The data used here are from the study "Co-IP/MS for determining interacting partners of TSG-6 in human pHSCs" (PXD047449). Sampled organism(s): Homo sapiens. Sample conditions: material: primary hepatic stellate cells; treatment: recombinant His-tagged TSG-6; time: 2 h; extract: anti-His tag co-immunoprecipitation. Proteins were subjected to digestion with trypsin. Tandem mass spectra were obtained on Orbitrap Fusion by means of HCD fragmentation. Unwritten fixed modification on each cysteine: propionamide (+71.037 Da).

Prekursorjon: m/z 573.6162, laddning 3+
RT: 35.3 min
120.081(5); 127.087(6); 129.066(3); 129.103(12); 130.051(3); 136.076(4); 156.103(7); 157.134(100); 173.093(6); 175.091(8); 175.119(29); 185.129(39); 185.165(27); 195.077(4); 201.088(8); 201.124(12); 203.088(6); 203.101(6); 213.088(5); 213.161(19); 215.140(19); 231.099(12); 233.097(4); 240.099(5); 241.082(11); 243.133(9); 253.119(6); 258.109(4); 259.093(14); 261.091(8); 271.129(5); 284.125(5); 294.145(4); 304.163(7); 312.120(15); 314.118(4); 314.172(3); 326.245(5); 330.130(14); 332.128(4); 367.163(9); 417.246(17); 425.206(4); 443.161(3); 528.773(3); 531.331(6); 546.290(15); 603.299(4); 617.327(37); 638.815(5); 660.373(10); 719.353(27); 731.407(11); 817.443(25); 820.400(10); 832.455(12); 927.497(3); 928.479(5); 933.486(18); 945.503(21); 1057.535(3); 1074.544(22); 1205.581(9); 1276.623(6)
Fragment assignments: 175.119 is y1 +R; 304.163 is y2 +E; 417.246 is y3 +L; 546.290 is y4 +E; 617.327 is y5 +A; 817.443 is y6 +K(+72.02); 945.503 is y7 +Q; 1074.544 is y8 +E; 1205.581 is y9 +M; 603.299 is y9^2; 1276.623 is y10 +A; 638.815 is y10^2; 185.129 is b2 +AL; 314.172 is b3 +E; 927.497 is y7-H2O; 928.479 is y7-NH3; 528.773 is y8-H2O^2; 425.206 is b4-H2O; 157.134 is a2; 173.093 is int. EA-CO; 201.088 is int. EA; 215.140 is int. LE-CO; 231.099 is int. EE-CO; 233.097 is int. ME-CO; 240.099 is int. EQ-H2O; 241.082 is int. EE-H2O; 243.133 is int. LE; 258.109 is int. EQ; 259.093 is int. EE; 261.091 is int. ME; 312.120 is int. EEA-H2O; 314.118 is int. EAM-H2O; 330.130 is int. EEA; 332.128 is int. EAM
Peptide: ALEEAMEQK(+72.02)AELER (confidence 0.75)
Observed mass: 1717.827 Da